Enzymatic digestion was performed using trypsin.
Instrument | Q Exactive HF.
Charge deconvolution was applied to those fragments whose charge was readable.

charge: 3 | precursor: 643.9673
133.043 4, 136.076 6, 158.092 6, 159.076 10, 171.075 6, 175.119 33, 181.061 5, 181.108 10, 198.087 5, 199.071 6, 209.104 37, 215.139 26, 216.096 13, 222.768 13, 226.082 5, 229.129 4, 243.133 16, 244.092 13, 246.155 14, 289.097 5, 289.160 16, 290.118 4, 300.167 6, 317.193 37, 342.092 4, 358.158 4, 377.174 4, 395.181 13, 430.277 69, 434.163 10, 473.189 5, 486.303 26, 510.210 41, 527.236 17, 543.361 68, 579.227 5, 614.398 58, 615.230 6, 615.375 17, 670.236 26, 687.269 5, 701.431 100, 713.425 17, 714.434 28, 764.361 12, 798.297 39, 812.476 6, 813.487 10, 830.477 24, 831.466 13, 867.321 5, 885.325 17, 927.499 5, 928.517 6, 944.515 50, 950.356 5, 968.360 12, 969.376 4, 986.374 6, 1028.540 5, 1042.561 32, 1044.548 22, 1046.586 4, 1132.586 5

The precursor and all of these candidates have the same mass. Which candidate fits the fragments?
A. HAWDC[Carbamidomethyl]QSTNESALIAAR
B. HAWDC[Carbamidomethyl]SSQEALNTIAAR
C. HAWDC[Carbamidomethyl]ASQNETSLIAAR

HAWDC[Carbamidomethyl]QSTNESALIAAR, option A. The matched b and y ions number 18 for A, 8 for B and 9 for C.

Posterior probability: 99%
Assigned peaks: y7 (701.431); y4 (430.277); y5 (543.361); y6 (614.398); y9 (944.515); b4 (510.210); b6 (798.297); y3 (317.193); b2 (209.104); y1 (175.119); b5 (670.236); y8 (830.477); b7 (885.325); y2 (246.155); int(NE) (244.092); int(QS) (216.096); b3 (395.181); b8-H2O (968.360); b7-H2O++ (434.163); a2 (181.108); int(SA) (159.076); b8 (986.374); y1-NH3 (158.092); b10++ (615.230); y3-NH3 (300.167); y10-NH3 (1028.540); int(NE-H2O) (226.082); int(C[Carbamidomethyl]Q) (289.097); y11 (1132.586); y9-NH3 (927.499); int(QS-H2O) (198.087); b7-H2O (867.321); Imm-C(cam) (133.043); b3-H2O (377.174); y2-NH3 (229.129)